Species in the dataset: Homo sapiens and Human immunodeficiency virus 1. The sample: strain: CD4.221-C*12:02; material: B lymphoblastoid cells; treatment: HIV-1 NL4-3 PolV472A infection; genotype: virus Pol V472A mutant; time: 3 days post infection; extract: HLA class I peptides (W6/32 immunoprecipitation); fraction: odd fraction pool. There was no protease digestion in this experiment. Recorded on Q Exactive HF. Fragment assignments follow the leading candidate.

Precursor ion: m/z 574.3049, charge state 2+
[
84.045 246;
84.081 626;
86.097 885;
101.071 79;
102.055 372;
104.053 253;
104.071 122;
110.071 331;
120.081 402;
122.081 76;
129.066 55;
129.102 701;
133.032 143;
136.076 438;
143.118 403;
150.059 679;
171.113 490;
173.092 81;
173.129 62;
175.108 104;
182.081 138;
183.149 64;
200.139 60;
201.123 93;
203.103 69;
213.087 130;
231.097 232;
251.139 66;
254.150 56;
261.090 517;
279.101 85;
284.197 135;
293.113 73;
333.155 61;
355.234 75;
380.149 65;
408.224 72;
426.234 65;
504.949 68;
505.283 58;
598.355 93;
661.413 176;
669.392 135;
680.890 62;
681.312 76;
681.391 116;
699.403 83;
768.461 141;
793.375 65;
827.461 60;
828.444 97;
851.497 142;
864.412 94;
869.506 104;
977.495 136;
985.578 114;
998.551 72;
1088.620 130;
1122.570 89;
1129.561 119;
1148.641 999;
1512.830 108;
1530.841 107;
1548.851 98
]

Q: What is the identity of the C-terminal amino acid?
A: M = methionine.

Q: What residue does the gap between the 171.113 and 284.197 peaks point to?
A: The gap is 113.084, which matches leucine or isoleucine (L/I), residue mass 113.084.

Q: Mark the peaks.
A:
86.097	Imm-L/I
150.059	y1
84.081	Imm-K-NH3
261.090	y2-H2O
171.113	b2
143.118	a2
102.055	Imm-E
104.053	Imm-M
84.045	Imm-E-H2O
851.497	b9-H2O
768.461	b8
977.495	y9
669.392	b7
284.197	b3
869.506	b9
864.412	y8
279.101	y2
355.234	b4
998.551	b10
793.375	y7
380.149	y3

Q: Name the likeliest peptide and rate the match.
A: VALAKGEVTEM
ID confidence: firm, 99%
Competing matches: none in contention

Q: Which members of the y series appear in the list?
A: y1, y2, y3, y7, y8 and y9.